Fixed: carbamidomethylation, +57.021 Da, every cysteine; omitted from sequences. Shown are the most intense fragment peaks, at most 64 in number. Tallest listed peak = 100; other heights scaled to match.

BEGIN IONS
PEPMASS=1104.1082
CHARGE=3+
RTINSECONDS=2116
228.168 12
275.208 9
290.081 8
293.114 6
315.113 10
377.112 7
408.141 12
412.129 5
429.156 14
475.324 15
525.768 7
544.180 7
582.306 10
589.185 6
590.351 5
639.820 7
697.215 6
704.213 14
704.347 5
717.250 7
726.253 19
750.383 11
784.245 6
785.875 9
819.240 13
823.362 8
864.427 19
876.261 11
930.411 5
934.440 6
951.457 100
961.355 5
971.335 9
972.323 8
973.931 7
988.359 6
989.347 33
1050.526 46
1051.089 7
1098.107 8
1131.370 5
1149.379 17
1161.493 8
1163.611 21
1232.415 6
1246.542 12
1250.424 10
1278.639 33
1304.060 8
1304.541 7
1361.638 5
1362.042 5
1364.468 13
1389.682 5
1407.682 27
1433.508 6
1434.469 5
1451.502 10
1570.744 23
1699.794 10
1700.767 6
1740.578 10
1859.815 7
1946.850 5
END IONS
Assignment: CPGNCDN(+0.98)GLCTNSCEYEDLVSNCDSLKK
Confidence: 85%
Close rivals: PCGNCDN(+0.98)GLCTNSCEYEDLVSNCDSLKK, probability 15%
Two adjacent residues could be the other way round.
Formula: C129H204N38O54S5
Calculated mass: 3309.2989 Da
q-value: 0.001
Protein match: Cysteine-rich secretory protein 3 (CRISP3, O19010)
Position in protein: 194-221
Ions assigned under the best match: {"y8": 951.457, "y9": 1050.526, "y11": 1278.639, "b9": 989.347, "y12": 1407.682, "y13": 1570.744, "y10": 1163.611, "y7": 864.427, "b10": 1149.379, "y4": 475.324, "b4": 429.156, "b6": 704.213, "b7": 819.240, "b12": 1364.468, "int(YED)": 408.141, "y21++": 1246.542, "b8": 876.261, "y6": 750.383, "b11": 1250.424, "y14": 1699.794, "b3": 315.113, "b15": 1740.578, "y10++": 582.306, "b13": 1451.502, "y2": 275.208, "b9-H2O": 971.335, "y13++": 785.875, "y22++": 1304.060, "int(CE)": 290.081, "b9-NH3": 972.323, "precursor-H2O+++": 1098.107, "y19++": 1161.493, "y11++": 639.820, "y16++": 973.931, "int(PGNCD)": 544.180, "y9++": 525.768, "y15": 1859.815, "int(SCE)": 377.112, "b5": 589.185, "int(EY)": 293.114, "b11-H2O": 1232.415, "y8-NH3": 934.440, "y5": 590.351, "b13-NH3": 1434.469, "y16": 1946.850, "y12++": 704.347, "y15++": 930.411, "y12-H2O": 1389.682, "b4-NH3": 412.129, "a9": 961.355, "b10-H2O": 1131.370}

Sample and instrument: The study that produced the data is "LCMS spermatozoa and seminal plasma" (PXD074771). The sample comes from Equus caballus. Paired proteomic comparison of seminal plasma and spermatozoa fractions obtained from the same ejaculates of adult stallions. The aim is to compare abundance-based functional specialization between the two semen compartments. Ejaculates separated into seminal plasma and sperm pellet; proteins digested and analysed by Vanquish nanoLC with Orbitrap Exploris 240 in DDA mode; Sequest HT search against horse UniProt proteome, 1% FDR. The sample: material: seminal plasma. Peptides were produced with trypsin as the protease. The fragmentation method was HCD.